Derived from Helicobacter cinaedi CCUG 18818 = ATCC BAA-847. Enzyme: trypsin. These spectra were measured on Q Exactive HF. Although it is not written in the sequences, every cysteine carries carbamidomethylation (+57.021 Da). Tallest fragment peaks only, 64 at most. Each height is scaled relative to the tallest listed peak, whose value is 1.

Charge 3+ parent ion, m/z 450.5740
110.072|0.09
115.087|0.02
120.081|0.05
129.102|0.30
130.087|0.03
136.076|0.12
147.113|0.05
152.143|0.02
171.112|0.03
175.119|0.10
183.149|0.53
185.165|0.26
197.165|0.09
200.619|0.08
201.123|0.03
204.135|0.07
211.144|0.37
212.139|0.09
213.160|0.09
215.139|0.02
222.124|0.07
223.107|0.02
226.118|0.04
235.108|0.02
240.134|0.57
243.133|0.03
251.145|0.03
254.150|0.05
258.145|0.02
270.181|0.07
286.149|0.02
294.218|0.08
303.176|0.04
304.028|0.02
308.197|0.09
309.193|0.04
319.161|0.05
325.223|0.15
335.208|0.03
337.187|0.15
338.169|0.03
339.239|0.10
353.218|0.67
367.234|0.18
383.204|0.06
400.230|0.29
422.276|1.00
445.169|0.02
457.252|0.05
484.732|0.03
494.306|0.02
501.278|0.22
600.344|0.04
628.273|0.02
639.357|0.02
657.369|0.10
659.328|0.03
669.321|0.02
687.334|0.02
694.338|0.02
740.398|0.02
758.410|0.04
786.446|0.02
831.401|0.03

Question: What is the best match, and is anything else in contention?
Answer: VIESYTGVTPQR - 99%

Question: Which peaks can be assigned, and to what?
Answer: 240.134 is int. TGV-H2O | 400.230 is y3+ | 185.165 is a2+ | 501.278 is y4+ | 136.076 is Y immonium | 175.119 is y1+ | 657.369 is y6+ | 213.160 is b2+ | 200.619 is y3++ | 383.204 is y3-NH3+ | 600.344 is y5+ | 758.410 is y7+ | 303.176 is y2+ | 251.145 is y4++ | 286.149 is y2-NH3+ | 258.145 is int. TGV | 639.357 is y6-H2O+ | 740.398 is y7-H2O+

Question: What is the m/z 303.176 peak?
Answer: Ion y2+ is the peak at m/z 303.176: the last 2 residues (QR), charge 1+.

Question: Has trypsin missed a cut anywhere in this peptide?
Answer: No missed cleavages.

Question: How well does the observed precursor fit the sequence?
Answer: That is an error of +1.1 ppm, since the calculated m/z is 450.5735.